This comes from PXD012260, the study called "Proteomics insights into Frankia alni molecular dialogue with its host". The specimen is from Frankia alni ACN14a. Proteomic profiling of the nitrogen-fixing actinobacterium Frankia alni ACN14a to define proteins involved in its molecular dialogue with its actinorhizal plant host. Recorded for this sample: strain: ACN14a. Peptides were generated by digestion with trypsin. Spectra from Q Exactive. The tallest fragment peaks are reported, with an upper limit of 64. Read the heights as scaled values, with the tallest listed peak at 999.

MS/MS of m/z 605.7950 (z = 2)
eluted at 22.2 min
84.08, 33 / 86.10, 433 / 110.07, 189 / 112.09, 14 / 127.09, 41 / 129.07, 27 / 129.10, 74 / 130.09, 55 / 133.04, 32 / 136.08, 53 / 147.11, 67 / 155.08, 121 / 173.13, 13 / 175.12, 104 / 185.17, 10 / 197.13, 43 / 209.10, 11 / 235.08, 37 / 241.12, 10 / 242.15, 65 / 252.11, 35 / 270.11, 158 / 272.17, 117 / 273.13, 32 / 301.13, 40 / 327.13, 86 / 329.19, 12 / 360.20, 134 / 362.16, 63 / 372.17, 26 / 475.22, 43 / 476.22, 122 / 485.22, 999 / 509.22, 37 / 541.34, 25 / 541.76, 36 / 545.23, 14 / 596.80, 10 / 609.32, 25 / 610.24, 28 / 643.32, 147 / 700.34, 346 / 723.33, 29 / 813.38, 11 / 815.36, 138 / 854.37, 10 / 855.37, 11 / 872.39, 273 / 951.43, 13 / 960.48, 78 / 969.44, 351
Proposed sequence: GALPGDGPADNAR (secure, 99%)
Modifications: none
Formula: C49H79N17O19
Monoisotopic mass: 1209.5738 Da
Intensity explained: 75%
Backbone bonds with an ion: 9 of 12
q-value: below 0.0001
Neutral mass: 1209.575 Da
Identified fragments: 175.12 is y(1) | 360.20 is y(3) | 475.22 is y(4) | 643.32 is y(6) | 700.34 is y(7) | 815.36 is y(8) | 872.39 is y(9) | 969.44 is y(10) | 485.22 is y(10)++ | 541.76 is y(11)++ | 129.07 is b(2) | 242.15 is b(3) | 854.37 is y(9)-H2O | 951.43 is y(10)-H2O | 476.22 is y(10)-H2O++ | 127.09 is internal-PG-CO | 155.08 is internal-PG | 270.11 is internal-PGD | 327.13 is internal-PGDG | 86.10 is imm. L/I | 112.09 is imm. R-NH3 | 855.37 is y(9)-H2O isotope